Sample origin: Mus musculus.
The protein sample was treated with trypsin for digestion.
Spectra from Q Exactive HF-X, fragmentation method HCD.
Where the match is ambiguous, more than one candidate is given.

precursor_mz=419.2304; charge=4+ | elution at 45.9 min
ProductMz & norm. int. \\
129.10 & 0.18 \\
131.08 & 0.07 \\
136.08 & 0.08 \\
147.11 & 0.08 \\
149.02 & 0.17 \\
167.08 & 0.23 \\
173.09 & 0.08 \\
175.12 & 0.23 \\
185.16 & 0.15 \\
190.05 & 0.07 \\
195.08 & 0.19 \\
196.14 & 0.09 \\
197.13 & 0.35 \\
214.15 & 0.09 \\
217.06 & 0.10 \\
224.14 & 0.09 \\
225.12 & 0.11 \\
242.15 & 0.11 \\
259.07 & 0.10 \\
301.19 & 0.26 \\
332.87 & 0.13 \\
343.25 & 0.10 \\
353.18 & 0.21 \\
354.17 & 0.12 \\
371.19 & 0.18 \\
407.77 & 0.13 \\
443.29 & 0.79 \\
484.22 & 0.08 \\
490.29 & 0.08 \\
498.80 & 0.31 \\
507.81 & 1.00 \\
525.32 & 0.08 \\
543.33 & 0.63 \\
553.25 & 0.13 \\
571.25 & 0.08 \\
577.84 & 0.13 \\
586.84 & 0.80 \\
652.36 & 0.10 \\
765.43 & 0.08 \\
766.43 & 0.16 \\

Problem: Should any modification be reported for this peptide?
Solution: The answer is no.

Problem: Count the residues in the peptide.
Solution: The peptide is 14 residues long.

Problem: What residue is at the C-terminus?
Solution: Residue: arginine (R).

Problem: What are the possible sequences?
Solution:
* QLEMSAEAERLKLR: confident, 99%

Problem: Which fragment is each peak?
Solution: 175.12 [y1] | 214.15 [a2] | 224.14 [b2-H2O] | 225.12 [b2-NH3] | 242.15 [b2] | 343.25 [y5++] | 353.18 [b3-H2O] | 354.17 [b3-NH3] | 371.19 [b3] | 407.77 [y6++] | 443.29 [y7++] | 484.22 [b4-H2O] | 498.80 [y8-H2O++] | 507.81 [y8++] | 543.33 [y9++] | 571.25 [b5-H2O] | 577.84 [y10-H2O++] | 586.84 [y10++] | 652.36 [y11++]

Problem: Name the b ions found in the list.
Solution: b2 and b3.

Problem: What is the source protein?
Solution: Plectin (Plec, Q9QXS1), residues 2520 to 2533.

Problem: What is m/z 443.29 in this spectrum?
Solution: m/z 443.29 is assigned as y7++, that is, the last 7 residues (AERLKLR), charge 2+.